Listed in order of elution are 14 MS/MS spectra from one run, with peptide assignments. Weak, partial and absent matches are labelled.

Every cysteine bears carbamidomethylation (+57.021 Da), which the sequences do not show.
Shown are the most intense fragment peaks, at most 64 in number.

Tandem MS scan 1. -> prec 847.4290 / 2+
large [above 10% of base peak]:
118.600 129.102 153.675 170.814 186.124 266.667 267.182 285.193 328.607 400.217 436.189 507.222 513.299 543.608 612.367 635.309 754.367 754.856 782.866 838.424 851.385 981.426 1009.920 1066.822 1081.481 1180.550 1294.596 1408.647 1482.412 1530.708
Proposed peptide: GKVDLVTETDKACEK picked at isotope +1
ID confidence: 99%
Modifications: only the fixed ones
Elemental formula: C70H121N19O27S
Intensity explained: 69%
Stretches of unproven order: G1-K2, T7-E8, T9-D10, C13-K15
Annotation: y3 436.189 | y4 507.222 | y5 635.309 | y7 851.385 | y9 1081.481 | y10 1180.550 | y12 1408.647 | y13²⁺ 754.367 | b2 186.124 | b3 285.193 | b4 400.217 | b5 513.299 | b6 612.367 | y1-H2O 129.102 | b3-H2O 267.182 | prec-NH3²⁺ 838.424

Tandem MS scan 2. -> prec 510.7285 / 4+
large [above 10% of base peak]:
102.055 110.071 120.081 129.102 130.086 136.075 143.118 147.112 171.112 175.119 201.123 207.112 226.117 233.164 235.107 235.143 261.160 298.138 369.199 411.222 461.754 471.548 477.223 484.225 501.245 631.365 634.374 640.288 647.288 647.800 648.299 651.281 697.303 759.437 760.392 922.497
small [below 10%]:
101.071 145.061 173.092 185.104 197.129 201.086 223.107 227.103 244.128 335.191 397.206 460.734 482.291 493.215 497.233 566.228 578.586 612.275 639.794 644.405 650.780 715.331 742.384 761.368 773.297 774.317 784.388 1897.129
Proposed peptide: N[Deamidated]GVEVHHINYDNYDGHR
ID confidence: 70%
Lower-ranked matches: NGVEVHHIN[Deamidated]YDNYDGHR (prob. 5%)
These differ only in where the modification sits.
Annotation under the best match: y1 175.119 | y3 369.199 | y3²⁺ 185.104 | y4 484.225 | y5 647.288 | b9²⁺ 501.245 | b11²⁺ 640.288 | b12²⁺ 697.303 | a2 145.061 | a3 244.128 | Imm-E 102.055 | Imm-H 110.071 | Imm-Y 136.075

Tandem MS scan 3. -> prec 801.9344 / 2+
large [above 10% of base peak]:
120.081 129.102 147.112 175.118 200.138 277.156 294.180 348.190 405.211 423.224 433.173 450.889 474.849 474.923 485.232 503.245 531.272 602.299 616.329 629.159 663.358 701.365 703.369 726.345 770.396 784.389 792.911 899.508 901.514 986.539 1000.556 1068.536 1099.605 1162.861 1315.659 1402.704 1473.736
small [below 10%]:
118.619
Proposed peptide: KASSEISVVVANGNAR picked at isotope +1
ID confidence: 99%
Modifications: none
Elemental formula: C66H116N22O24
Intensity explained: 47%
Stretches of unproven order: S3-E5, N12-A15
Annotation: y1 175.118 | y5 531.272 | y6 602.299 | y7 701.365 | y9 899.508 | y10 986.539 | y11 1099.605 | y14 1402.704 | y15 1473.736 | b2 200.138 | b5 503.245 | b6 616.329 | b7 703.369 | b9 901.514 | b10 1000.556 | b5-H2O 485.232 | prec-NH3²⁺ 792.911

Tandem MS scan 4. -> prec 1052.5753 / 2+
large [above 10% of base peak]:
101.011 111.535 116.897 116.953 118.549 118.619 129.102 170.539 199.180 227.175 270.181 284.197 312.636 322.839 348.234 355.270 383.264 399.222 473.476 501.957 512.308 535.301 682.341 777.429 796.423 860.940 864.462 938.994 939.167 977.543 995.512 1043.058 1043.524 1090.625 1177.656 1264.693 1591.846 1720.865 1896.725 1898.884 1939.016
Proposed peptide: IIGVEPTESSILSGGKPGPHK picked at isotope +1
ID confidence: 99%
Modifications: none
Elemental formula: C93H155N25O30
Intensity explained: 77%
Stretches of unproven order: P6-E8, G14-K16, P17-K21
Annotation: y5 535.301 | y8 777.429 | y9 864.462 | y10 977.543 | y11 1090.625 | y12 1177.656 | y13 1264.693 | y16 1591.846 | y16²⁺ 796.423 | y17 1720.865 | y17²⁺ 860.940 | y19²⁺ 938.994 | b2 227.175 | b3 284.197 | b4 383.264 | b5 512.308 | y1-H2O 129.102 | b10-H2O 995.512 | b20-H2O 1939.016 | a2 199.180 | a4 355.270 | prec-H2O²⁺ 1043.058 | internal-IGV 270.181 | internal-IGVE 399.222

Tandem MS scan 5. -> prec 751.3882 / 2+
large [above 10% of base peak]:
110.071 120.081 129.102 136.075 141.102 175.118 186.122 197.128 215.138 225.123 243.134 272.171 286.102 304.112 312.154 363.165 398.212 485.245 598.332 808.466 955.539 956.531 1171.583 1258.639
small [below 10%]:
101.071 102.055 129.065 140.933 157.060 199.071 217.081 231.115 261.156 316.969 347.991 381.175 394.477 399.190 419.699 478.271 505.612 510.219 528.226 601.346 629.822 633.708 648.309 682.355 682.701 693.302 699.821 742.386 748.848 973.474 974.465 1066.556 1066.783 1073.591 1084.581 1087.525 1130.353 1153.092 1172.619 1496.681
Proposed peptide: EISSEFPIISHGGK picked at isotope +1
ID confidence: 99%
Modifications: none
Elemental formula: C67H105N17O22
Intensity explained: 63%
Stretches of unproven order: E1-I2, P7-I8, G12-K14
Annotation: y3 261.156 | y4 398.212 | y5 485.245 | y6 598.332 | y8 808.466 | y9 955.539 | y9²⁺ 478.271 | y10 1084.581 | y12 1258.639 | y12²⁺ 629.822 | b2 243.134 | b6 693.302 | y1-H2O 129.102 | y2-H2O 186.122 | y10-H2O 1066.556 | b2-H2O 225.123 | b3-H2O 312.154 | b4-H2O 399.190 | b5-H2O 528.226 | a1 102.055 | a2 215.138 | internal-SE-H2O 199.071 | internal-SE 217.081 | internal-SSE-H2O 286.102 | internal-SSE 304.112 | Imm-H 110.071 | Imm-F 120.081

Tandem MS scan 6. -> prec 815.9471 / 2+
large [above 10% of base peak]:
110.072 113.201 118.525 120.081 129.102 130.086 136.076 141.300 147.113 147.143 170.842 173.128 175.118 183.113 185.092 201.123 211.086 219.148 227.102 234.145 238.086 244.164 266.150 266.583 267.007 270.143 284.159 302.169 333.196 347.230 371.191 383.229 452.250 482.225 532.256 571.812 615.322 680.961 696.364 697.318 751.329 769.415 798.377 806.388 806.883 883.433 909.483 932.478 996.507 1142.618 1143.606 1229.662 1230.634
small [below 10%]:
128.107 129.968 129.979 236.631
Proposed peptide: VTTVSPLYAHDVLSK picked at isotope +1
ID confidence: 99%
Modifications: none
Elemental formula: C74H120N18O23
Intensity explained: 52%
Stretches of unproven order: V1-T2, P6-L7, A9-V12
Annotation: y1 147.113 | y2 234.145 | y3 347.230 | y7 769.415 | y8 932.478 | y10 1142.618 | y10²⁺ 571.812 | y11 1229.662 | y11²⁺ 615.322 | b2 201.123 | b3 302.169 | y1-H2O 129.102 | y1-NH3 130.086 | b2-H2O 183.113 | b3-H2O 284.159 | b4-H2O 383.229 | a2 173.128 | internal-SP 185.092 | Imm-H 110.072 | Imm-Y 136.076

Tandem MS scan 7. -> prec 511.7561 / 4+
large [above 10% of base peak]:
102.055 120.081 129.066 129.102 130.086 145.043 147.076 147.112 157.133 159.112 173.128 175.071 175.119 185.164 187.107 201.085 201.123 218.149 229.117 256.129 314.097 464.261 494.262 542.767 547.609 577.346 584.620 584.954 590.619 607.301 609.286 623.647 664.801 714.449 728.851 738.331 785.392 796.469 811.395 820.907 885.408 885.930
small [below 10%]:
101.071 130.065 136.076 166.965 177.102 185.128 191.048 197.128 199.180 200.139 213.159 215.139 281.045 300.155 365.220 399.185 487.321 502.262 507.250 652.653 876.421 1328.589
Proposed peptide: SSVEALKDEAKFEDEFAK picked at isotope +1
ID confidence: 99%
Modifications: none
Elemental formula: C90H139N21O33
Intensity explained: 67%
Stretches of unproven order: D8-E9
Annotation: y1 147.112 | y2 218.149 | y3 365.220 | y4 494.262 | y5 609.286 | y6 738.331 | y7 885.408 | y8²⁺ 507.250 | y9²⁺ 542.767 | y11 1328.589 | y11²⁺ 664.801 | y12²⁺ 728.851 | y13²⁺ 785.392 | y14²⁺ 820.907 | y14³⁺ 547.609 | y15³⁺ 590.619 | y16³⁺ 623.647 | y17³⁺ 652.653 | b2 175.071 | y1-H2O 129.102 | y1-NH3 130.086 | y2-H2O 200.139 | y2-NH3 201.123 | y15-H2O²⁺ 876.421 | b3-H2O 256.129 | a2 147.076 | internal-AL-CO 157.133 | internal-SV-CO 159.112 | internal-AL 185.128 | internal-SV 187.107 | internal-EA 201.085 | internal-VE 229.117 | internal-VEA 300.155 | Imm-E 102.055 | Imm-F 120.081

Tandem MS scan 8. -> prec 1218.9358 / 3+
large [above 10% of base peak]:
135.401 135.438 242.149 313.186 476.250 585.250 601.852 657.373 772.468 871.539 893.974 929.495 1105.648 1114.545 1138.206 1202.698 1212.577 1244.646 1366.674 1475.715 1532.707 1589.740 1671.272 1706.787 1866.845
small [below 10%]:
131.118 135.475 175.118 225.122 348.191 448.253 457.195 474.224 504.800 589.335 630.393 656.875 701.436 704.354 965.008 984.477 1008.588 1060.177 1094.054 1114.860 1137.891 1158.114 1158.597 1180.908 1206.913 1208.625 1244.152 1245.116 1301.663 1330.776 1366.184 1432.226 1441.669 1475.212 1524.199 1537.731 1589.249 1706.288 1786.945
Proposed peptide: LQAYIDSMEDATKEEAAPTEEQPPHVAAGALLTR picked at isotope +2
ID confidence: 99%
Modifications: none
Elemental formula: C157H250N42O56S
Intensity explained: 69%
Stretches of unproven order: L1-Q2, S7-M8, P18-Q22, G29-T33
Annotation: y1 175.118 | y6 630.393 | y7 701.436 | y8 772.468 | y9 871.539 | y10 1008.588 | y10²⁺ 504.800 | y11 1105.648 | y12 1202.698 | y12²⁺ 601.852 | y17 1786.945 | y17²⁺ 893.974 | y18²⁺ 929.495 | y19²⁺ 965.008 | y21²⁺ 1094.054 | y22²⁺ 1158.114 | y23²⁺ 1208.625 | y24²⁺ 1244.152 | y25²⁺ 1301.663 | y26²⁺ 1366.184 | y28²⁺ 1475.212 | b2 242.149 | b3 313.186 | b4 476.250 | b5 589.335 | b6 704.354 | b17 1866.845 | y13-H2O²⁺ 656.875 | y13-NH3²⁺ 657.373 | y29-NH3²⁺ 1524.199 | b2-NH3 225.122 | a4 448.253 | prec-NH3³⁺ 1212.577 | internal-AYI 348.191 | internal-PTEE 457.195 | internal-PTEEQ 585.250 | y24²⁺ iso1 1244.646 | y28²⁺ iso1 1475.715

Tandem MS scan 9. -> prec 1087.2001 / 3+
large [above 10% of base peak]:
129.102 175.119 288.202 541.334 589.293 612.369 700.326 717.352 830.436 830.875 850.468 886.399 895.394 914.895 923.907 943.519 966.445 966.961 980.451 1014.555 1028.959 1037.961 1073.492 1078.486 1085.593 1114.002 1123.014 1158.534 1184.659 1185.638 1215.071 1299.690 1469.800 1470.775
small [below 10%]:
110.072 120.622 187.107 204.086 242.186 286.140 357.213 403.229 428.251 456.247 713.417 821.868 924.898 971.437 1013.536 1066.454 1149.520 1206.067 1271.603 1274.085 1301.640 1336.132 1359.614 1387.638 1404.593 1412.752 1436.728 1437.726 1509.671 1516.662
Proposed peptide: LKDAIATHYGDSDEGSEGIDVAAILQGEDLR picked at isotope +1
ID confidence: 99%
Modifications: none
Elemental formula: C138H220N38O53
Intensity explained: 85%
Stretches of unproven order: L1-K2, G10-D13, E14-S16, G27-E28
Annotation: y1 175.119 | y2 288.202 | y3 403.229 | y5 589.293 | y6 717.352 | y7 830.436 | y8 943.519 | y9 1014.555 | y10 1085.593 | y11 1184.659 | y12 1299.690 | y14 1469.800 | y26²⁺ 1359.614 | b2 242.186 | b3 357.213 | b4 428.251 | b5 541.334 | b6 612.369 | b7 713.417 | b8 850.468 | b9 1013.536 | b13 1387.638 | b16²⁺ 830.875 | b17²⁺ 895.394 | b18²⁺ 923.907 | b19²⁺ 980.451 | b20²⁺ 1037.961 | b22²⁺ 1123.014 | b23²⁺ 1158.534 | b24²⁺ 1215.071 | b25²⁺ 1271.603 | y6-NH3 700.326 | b16-H2O²⁺ 821.868 | b17-H2O²⁺ 886.399 | b18-H2O²⁺ 914.895 | b19-H2O²⁺ 971.437 | b20-H2O²⁺ 1028.959 | b21-H2O²⁺ 1078.486 | b22-H2O²⁺ 1114.002 | b23-H2O²⁺ 1149.520 | b24-H2O²⁺ 1206.067 | internal-GID 286.140 | Imm-H 110.072

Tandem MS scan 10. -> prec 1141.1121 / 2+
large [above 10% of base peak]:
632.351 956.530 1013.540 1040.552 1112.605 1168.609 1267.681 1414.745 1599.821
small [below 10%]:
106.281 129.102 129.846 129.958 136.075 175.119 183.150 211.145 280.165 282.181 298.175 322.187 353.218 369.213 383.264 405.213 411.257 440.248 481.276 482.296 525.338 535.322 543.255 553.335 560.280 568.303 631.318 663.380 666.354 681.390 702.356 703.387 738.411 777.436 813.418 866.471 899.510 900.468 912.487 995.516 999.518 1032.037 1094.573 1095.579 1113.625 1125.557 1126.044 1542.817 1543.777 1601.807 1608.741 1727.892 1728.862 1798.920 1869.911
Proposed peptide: LSPLAAQGQFVPDGPVAPNVFR picked at isotope +1
ID confidence: 99%
Modifications: none
Elemental formula: C105H162N28O29
Intensity explained: 82%
Stretches of unproven order: L1-S2, P12-D13, P15-V16, P18-V20
Annotation: y1 175.119 | y2 322.187 | y5 632.351 | y6 703.387 | y8 899.510 | y9 956.530 | y11 1168.609 | y12 1267.681 | y13 1414.745 | y14 1542.817 | y15 1599.821 | y16 1727.892 | y17 1798.920 | y20²⁺ 1040.552 | b3 298.175 | b4 411.257 | b5 482.296 | b6 553.335 | b7 681.390 | b8 738.411 | b9 866.471 | b10 1013.540 | b11 1112.605 | y20-NH3²⁺ 1032.037 | b3-H2O 280.165 | b6-H2O 535.322 | b7-H2O 663.380 | b11-NH3 1095.579 | a4 383.264 | a6 525.338 | internal-PL-CO 183.150 | internal-PL 211.145 | internal-PLA 282.181 | internal-PLAA 353.218 | internal-SPLA 369.213 | internal-PLAAQ 481.276

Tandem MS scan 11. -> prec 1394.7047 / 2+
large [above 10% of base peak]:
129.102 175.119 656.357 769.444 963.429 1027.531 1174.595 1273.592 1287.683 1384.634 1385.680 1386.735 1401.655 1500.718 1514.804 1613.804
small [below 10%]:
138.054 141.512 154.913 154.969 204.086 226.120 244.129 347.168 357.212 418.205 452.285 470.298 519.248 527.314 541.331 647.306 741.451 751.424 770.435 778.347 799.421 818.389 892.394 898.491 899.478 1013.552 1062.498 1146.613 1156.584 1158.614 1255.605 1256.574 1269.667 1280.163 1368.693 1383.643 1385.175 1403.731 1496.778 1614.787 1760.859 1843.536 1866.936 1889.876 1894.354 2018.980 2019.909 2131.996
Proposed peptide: IDKLGEIEEFIVQPNVANMQTAGDR picked at isotope +1
ID confidence: 99%
Modifications: none
Elemental formula: C120H195N33O41S
Intensity explained: 83%
Stretches of unproven order: I1-D2, P14-N15, G23-D24
Annotation: y1 175.119 | y3 347.168 | y4 418.205 | y5 519.248 | y6 647.306 | y7 778.347 | y8 892.394 | y9 963.429 | y10 1062.498 | y12 1273.592 | y13 1401.655 | y14 1500.718 | y15 1613.804 | y16 1760.859 | y18 2018.980 | y23²⁺ 1280.163 | b3 357.212 | b4 470.298 | b5 527.314 | b6 656.357 | b7 769.444 | b8 898.491 | b9 1027.531 | b10 1174.595 | b11 1287.683 | b12 1386.735 | b13 1514.804 | y12-NH3 1256.574 | y13-H2O 1383.643 | y13-NH3 1384.634 | b4-H2O 452.285 | b7-H2O 751.424 | b10-H2O 1156.584 | b11-H2O 1269.667 | b13-H2O 1496.778 | a7 741.451 | prec-H2O²⁺ 1385.175 | prec-NH3²⁺ 1385.680 | internal-QP 226.120 | internal-DK 244.129

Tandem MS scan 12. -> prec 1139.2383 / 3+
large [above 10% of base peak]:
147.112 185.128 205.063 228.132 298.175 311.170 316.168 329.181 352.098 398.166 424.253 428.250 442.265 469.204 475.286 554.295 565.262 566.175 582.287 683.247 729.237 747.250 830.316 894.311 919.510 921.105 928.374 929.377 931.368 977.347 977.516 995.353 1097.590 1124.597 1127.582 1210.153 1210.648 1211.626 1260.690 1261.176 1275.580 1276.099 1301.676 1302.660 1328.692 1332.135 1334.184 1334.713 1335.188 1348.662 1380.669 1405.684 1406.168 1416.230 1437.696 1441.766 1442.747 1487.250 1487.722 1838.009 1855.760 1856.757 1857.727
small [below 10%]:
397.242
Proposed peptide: LNTIVN[Deamidated]PISEFDNSEKGDALHAM[Oxidation]ELALSLEK
ID confidence: 55%
Lower-ranked matches: LNTIVNPISEFDNSEKGDALHAM[Oxidation]ELALSLEK picked at isotope +1 (prob. 35%)
Deamidation and a 13C precursor both add about 1 Da.
Annotation under the best match: y1 147.112 | y13 1441.766 | y24²⁺ 1332.135 | y25²⁺ 1380.669 | y27²⁺ 1487.722 | b2 228.132 | b3 329.181 | b4 442.265 | y25-CH4SO²⁺ 1348.662 | b3-H2O 311.170 | b4-H2O 424.253 | b11-H2O 1211.626

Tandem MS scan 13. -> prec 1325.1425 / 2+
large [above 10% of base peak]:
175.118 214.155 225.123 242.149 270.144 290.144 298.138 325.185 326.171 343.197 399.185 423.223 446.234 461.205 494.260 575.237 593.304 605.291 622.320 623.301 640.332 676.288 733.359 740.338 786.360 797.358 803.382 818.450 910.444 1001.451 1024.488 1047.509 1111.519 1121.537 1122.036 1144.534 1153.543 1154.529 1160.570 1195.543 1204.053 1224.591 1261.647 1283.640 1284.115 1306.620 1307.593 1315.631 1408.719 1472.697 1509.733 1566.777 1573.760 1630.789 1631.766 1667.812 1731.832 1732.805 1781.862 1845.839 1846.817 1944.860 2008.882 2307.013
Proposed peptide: QLTPAEYNTGTFTLSNLGM[Oxidation]FGVDR picked at isotope +1
ID confidence: 99%
Modifications: oxidation on M19
Elemental formula: C116H178N30O39S
Intensity explained: 79%
Stretches of unproven order: Q1-L2, P4-E6, F12-T13, G21-V22
Annotation: y1 175.118 | y2 290.144 | y4 446.234 | y5 593.304 | y6 740.338 | y7 797.358 | y8 910.444 | y9 1024.488 | y10 1111.519 | y11 1224.591 | y13 1472.697 | y14 1573.760 | y15 1630.789 | y16 1731.832 | y21²⁺ 1153.543 | y22²⁺ 1204.053 | b2 242.149 | b3 343.197 | b6 640.332 | b7 803.382 | y7-CH4SO 733.359 | y12-CH4SO 1261.647 | y13-CH4SO 1408.719 | y15-CH4SO 1566.777 | y21-CH4SO²⁺ 1121.537 | y21-H2O²⁺ 1144.534 | y22-NH3²⁺ 1195.543 | b2-NH3 225.123 | b3-H2O 325.185 | b3-NH3 326.171 | b4-NH3 423.223 | b5-NH3 494.260 | b6-H2O 622.320 | b6-NH3 623.301 | b7-NH3 786.360 | b9-NH3 1001.451 | a2 214.155 | prec-H2O²⁺ 1315.631 | internal-TPA 270.144 | internal-PAE 298.138 | internal-TPAE 399.185 | internal-PAEY 461.205 | internal-PAEYNT 676.288 | y21-CH4SO²⁺ iso1 1122.036

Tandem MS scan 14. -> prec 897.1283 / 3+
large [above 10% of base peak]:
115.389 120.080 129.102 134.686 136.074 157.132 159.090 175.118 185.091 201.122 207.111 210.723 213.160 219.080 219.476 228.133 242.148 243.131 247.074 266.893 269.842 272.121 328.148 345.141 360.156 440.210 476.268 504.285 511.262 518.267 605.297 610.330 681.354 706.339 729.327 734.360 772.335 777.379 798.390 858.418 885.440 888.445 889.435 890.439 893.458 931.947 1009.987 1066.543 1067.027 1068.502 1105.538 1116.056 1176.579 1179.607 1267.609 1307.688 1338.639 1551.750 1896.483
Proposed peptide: DMLLDTTLPVWQVASQLATSSAANR picked at isotope +1
ID confidence: 90%
Modifications: none
Elemental formula: C116H190N32O39S
Intensity explained: 31%
Stretches of unproven order: D1-M2, L4-L8, P9-V13, S15-L17, S21-N24
Annotation: y1 175.118 | y5 518.267 | y6 605.297 | y7 706.339 | y8 777.379 | y11 1105.538 | y12 1176.579 | y17²⁺ 893.458 | b2 247.074 | b3 360.156 | b8-H2O 885.440 | b11-H2O 1267.609 | a2 219.080 | internal-PVWQ 511.262 | internal-PVWQV 610.330 | Imm-W 159.090

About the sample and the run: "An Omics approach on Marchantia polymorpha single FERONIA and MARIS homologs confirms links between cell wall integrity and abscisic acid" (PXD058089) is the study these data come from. Organism: Marchantia polymorpha. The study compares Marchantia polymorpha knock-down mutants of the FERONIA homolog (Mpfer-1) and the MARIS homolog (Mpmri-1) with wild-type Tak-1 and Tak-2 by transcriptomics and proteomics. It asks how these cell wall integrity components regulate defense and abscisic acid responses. Recorded for this sample: run type: fraction series; material: thallus with rhizoids; pooled conditions: Tak-1, Tak-2, Mpfer-1, Mpmri-1; extract: strong cation exchange fractionation; fraction: SCX fraction 8. Digestion: trypsin. Run on Q Exactive Plus, fragmented with HCD.